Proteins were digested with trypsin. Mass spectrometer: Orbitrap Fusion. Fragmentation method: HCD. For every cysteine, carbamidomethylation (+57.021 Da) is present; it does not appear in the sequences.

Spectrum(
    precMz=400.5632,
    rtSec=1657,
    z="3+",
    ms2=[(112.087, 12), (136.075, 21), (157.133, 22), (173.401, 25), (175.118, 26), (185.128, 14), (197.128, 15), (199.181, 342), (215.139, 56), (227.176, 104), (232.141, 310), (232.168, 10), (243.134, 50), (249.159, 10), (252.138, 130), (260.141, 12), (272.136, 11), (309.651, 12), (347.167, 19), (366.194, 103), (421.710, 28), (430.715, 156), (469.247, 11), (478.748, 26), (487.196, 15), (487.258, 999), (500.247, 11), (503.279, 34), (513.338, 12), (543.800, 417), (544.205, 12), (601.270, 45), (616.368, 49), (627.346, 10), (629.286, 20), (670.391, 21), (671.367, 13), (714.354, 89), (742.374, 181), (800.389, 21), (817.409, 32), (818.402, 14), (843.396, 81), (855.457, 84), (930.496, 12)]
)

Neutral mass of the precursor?
M = (m/z − 1.00728) × 3 = 1198.668 Da.

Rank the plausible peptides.
LLLEIDRDGR (confidence 0.99)

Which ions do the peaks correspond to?
112.09 immonium R-NH3
175.12 y1
199.18 a2
227.18 b2
232.14 y2
243.13 y4-H2O++
252.14 y4++
272.14 int. DR
309.65 y5++
347.17 y3
366.19 y6++
421.71 y7-H2O++
430.72 y7++
478.75 y8-NH3++
487.26 y8++
500.25 int. IDRD
543.80 y9++
601.27 y5-NH3
714.35 y6-NH3
843.40 y7-NH3

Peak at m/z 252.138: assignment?
The ion y4++ accounts for m/z 252.138: the last 4 residues (RDGR), charge 2+.

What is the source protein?
DNA topoisomerase (ATP-hydrolyzing) (gyrBR, A0A0D8FW09), residues 134 to 143.

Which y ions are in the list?
y1, y2, y3, y4, y5, y6, y7, y8 and y9.